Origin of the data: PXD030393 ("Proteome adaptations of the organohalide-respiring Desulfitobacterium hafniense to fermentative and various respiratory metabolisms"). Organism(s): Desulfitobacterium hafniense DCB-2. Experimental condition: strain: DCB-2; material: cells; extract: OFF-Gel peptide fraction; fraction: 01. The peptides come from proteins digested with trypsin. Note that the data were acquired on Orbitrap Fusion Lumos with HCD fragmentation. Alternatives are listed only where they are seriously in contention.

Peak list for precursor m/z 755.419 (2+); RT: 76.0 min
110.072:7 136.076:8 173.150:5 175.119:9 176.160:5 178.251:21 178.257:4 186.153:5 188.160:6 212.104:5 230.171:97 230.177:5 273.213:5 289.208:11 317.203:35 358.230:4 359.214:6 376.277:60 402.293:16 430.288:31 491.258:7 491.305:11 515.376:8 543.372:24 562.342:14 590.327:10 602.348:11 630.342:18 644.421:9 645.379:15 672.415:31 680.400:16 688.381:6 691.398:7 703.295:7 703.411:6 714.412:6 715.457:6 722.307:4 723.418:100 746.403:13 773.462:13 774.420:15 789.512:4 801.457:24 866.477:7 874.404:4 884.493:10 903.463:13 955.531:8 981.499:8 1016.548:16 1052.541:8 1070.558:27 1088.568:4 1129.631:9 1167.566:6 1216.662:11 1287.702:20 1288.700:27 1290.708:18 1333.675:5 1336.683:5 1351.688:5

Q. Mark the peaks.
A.
ion	m/z
y1 +K[+229.1629]	376.277
y2 +D	491.305
y3 +A	562.342
b1 +[+229.1629]-S	317.203
b2 +L	430.288
b3 +L	543.372
b4 +E	672.415
b5 +E	801.457
y4-CH4SO	645.379
y5-CH4SO	774.420
y6-CH4SO	903.463
y7-CH4SO	1016.548
y8-CH4SO	1129.631
b6-CH4SO	884.493
b7-CH4SO	955.531
b8-CH4SO	1070.558
a1	289.208
a2	402.293
a3	515.376
a4	644.421
a5	773.462
parent-CH4SO^2+	723.418
intact tag	230.171

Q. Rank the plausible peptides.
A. [+229.1629]-SLLEEM[+15.9949]ADK[+229.1629]
Confidence: confident
Other candidates: none close

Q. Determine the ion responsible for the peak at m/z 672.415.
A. m/z 672.415 = b4; the first 4 residues (SLLE), charge 1+.

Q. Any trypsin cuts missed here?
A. Count: 0.

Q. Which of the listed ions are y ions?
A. y1, y2 and y3.